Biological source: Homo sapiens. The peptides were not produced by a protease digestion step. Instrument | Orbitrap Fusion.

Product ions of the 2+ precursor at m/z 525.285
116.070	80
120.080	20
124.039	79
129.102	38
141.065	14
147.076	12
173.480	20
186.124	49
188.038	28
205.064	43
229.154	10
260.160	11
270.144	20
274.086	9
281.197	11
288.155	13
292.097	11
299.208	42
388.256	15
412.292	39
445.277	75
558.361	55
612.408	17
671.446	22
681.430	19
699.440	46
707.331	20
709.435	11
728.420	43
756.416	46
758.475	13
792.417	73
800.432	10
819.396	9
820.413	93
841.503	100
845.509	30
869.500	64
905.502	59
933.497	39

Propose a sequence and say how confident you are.
#1 GM[Oxidation]SSLLGKIGA [99%]

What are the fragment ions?
141.07 b2-64
147.08 y2
205.06 b2
260.16 y3
270.14 internal SSL-18
274.09 b3-18
288.16 internal SSL
292.10 b3
299.21 internal LGK
388.26 y4
412.29 internal LLGK
445.28 y5
558.36 y6
671.45 y7
758.48 y8
845.51 y9

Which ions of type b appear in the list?
b2 and b3.

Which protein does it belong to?
Craniofacial development protein 1 (CFDP1, Q9UEE9), residues 223 to 233.

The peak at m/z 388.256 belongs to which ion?
m/z 388.256, ion y4, the last 4 residues (KIGA), charge 1+.